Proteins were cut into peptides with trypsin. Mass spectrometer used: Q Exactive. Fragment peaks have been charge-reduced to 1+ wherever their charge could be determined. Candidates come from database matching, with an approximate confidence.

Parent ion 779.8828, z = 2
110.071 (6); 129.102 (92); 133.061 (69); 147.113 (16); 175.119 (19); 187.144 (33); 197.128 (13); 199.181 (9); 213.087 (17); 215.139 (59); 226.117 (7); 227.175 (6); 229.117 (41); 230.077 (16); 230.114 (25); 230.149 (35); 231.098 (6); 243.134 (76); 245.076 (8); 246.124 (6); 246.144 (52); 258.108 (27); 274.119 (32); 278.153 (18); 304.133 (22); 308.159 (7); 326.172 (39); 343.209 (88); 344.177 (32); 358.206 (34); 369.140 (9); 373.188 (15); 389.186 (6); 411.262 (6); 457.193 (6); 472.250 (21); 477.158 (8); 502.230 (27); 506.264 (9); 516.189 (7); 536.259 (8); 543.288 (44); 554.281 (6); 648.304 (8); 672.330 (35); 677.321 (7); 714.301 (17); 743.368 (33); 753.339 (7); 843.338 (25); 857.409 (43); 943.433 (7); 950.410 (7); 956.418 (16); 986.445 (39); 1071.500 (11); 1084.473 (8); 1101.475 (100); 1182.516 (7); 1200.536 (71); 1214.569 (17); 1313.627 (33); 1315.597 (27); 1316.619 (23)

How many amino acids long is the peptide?
13 amino acid residues.

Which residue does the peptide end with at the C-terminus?
It is asparagine (N).

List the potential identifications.
TKQPTEEEQEILN (prob. 99%)

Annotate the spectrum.
133.061 [y1], 246.144 [y2], 230.149 [b2], 358.206 [b3], 943.433 [b8], 1071.500 [b9], 536.259 [b9²⁺], 1200.536 [b10], 1313.627 [b11], 229.117 [y2-NH3], 986.445 [y8-NH3], 1182.516 [b10-H2O], 648.304 [b11-H2O²⁺], 457.193 [internal PTEE], 516.189 [internal EEEQ]

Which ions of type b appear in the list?
b2, b3, b8, b9, b10 and b11.

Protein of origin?
40S ribosomal protein S8 (NEMVEDRAFT_v1g195152, A7T0C1), residues 126 to 138.